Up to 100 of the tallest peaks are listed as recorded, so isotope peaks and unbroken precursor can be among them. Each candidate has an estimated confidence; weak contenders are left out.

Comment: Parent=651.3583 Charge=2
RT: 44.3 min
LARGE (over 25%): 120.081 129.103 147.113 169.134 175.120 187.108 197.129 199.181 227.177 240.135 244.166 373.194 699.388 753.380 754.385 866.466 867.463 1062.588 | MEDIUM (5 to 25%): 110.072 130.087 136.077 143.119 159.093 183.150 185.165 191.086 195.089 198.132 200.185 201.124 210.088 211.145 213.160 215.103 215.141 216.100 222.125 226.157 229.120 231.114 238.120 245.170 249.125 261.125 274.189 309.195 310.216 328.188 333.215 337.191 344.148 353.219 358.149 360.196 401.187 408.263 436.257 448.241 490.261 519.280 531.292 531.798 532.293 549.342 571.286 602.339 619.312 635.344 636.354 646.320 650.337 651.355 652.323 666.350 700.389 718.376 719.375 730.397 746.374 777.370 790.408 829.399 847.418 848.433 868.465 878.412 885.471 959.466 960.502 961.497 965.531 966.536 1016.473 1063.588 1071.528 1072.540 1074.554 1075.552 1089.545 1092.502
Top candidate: (-17.03)-QKPVISFADSVK
Chance of being right: 0.99
PTMs: cyclisation to pyroglutamate on the N-terminus | Calculated monoisotopic mass: 1300.7027 Da | Error: -0.5 ppm | Share of listed intensity explained: 38% | Stretches of unproven order: Q1-K2, S10-V11
Fragment matches:
- y1-H2O, 129.103
- F immonium, 120.081
- y7, 753.380
- y8, 866.466
- y1, 147.113
- b2, 240.135
- y10, 1062.588
- y8 isotope, 867.463
- y7 isotope, 754.385
- y9, 965.531
- b4, 436.257
- y1-NH3, 130.087
- y10 isotope, 1063.588
- y6, 666.350
- y3, 333.215
- b3, 337.191
- a4, 408.263
- internal PVI, 310.216
- y4, 448.241
- y5, 519.280
- y9 isotope, 966.536
- y8 2nd isotope, 868.465
- b2-H2O, 222.125
- b5, 549.342
- a3, 309.195

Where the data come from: The protease here was trypsin. The experiment used HCD for fragmentation.